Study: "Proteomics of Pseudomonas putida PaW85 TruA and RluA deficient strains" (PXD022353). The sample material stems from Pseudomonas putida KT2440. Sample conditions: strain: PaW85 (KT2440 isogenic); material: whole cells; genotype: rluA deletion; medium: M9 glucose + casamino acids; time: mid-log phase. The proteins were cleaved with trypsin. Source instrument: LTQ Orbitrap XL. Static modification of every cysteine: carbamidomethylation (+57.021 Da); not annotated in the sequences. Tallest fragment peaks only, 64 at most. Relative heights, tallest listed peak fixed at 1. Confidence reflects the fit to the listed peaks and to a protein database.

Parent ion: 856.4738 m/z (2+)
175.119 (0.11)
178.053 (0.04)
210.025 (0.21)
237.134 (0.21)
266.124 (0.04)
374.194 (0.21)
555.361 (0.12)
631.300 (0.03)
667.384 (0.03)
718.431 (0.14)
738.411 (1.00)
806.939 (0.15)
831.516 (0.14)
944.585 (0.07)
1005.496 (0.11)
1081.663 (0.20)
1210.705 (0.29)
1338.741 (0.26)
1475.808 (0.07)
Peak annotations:
y1 +R	175.119
y5	555.361
y6 +Y	718.431
y7 +I	831.516
y8 +L	944.585
y9 +H	1081.663
y10 +E	1210.705
y11 +Q	1338.741
y12 +H	1475.808
y12++	738.411
y13++ +H	806.939
b2 +VH	237.134
b3 +H	374.194
b5 +QE	631.300
internal HQ	266.124
First choice: VHHQEHLIYPLAVR
Est. probability: 99%
Mods: none; Elemental formula: C79H122N24O19; Calculated monoisotopic mass: 1710.9318 Da; Mass error: +0.7 ppm; Bonds covered: 10 of 13; Protein match: Phosphoribosylglycinamide formyltransferase (purN, Q88MB0); Neutral mass: 1710.933 Da; Stretches of unproven order: P10-V13